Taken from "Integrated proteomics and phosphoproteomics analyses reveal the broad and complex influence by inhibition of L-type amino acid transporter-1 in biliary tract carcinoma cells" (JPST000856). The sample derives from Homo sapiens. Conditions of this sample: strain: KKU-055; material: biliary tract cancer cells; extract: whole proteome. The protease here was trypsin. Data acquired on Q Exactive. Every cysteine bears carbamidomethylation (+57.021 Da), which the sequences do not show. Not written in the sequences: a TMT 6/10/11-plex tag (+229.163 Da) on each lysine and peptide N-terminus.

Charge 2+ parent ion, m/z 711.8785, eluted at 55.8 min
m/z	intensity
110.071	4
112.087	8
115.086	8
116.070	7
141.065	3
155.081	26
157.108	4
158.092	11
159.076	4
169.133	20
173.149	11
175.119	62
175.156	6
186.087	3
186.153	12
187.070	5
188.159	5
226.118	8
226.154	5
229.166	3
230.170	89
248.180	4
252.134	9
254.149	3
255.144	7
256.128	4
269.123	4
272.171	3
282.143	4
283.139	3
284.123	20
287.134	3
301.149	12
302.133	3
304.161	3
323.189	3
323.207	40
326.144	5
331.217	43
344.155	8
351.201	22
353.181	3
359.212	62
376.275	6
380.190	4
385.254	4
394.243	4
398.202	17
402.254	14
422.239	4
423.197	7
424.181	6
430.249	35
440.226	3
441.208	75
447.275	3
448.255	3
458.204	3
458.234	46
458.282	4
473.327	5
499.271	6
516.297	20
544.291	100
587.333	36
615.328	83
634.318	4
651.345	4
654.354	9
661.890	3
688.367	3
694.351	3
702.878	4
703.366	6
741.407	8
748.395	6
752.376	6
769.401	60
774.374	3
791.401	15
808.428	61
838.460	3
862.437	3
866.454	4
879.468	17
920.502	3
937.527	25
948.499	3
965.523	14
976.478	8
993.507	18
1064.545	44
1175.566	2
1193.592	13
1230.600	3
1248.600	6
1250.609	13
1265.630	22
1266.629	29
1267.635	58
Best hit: EANAPGPVPGER [99%]
Chemical formula: C58[13C]4H100N17[15N]O20 | Monoisotopic mass: 1421.7466 Da | Cleavages seen: 9 of 11 | Protein: Formylglycine-generating enzyme (SUMF1, Q8NBK3) | Residues whose order the peaks leave open: P5-G6, P9-G10
Peak annotations:
ion	m/z
y(1) +R	175.119
y(2) +E	304.161
y(4) +PG	458.234
y(6) +PV	654.354
y(8) +PG	808.428
y(9) +A	879.468
y(10) +N	993.507
y(11) +A	1064.545
b(1) +E	359.212
b(2) +A	430.249
b(3) +N	544.291
b(4) +A	615.328
b(6) +PG	769.401
b(7) +P	866.454
b(8) +V	965.523
y(1)-18	157.108
y(1)-17	158.092
y(2)-17	287.134
y(3)-17	344.155
y(4)-18	440.226
y(4)-17	441.208
y(7)-17	694.351
y(8)-17	791.401
y(9)-17	862.437
y(10)-17	976.478
b(6)-17	752.376
b(8)-17	948.499
a(1)	331.217
a(2)	402.254
a(3)	516.297
a(4)	587.333
a(6)	741.407
a(7)	838.460
a(8)	937.527
parent-18^2	702.878
parent-17^2	703.366
internal PG	155.081
internal GE-28	159.076
internal AN	186.087
internal GE	187.070
internal APG	226.118
internal PGP	252.134
internal GPV	254.149
internal NAP	283.139
internal PGE	284.123
internal PGPV	351.201
internal PGPVP	448.255
Imm-R-17	112.087
tag ion	230.170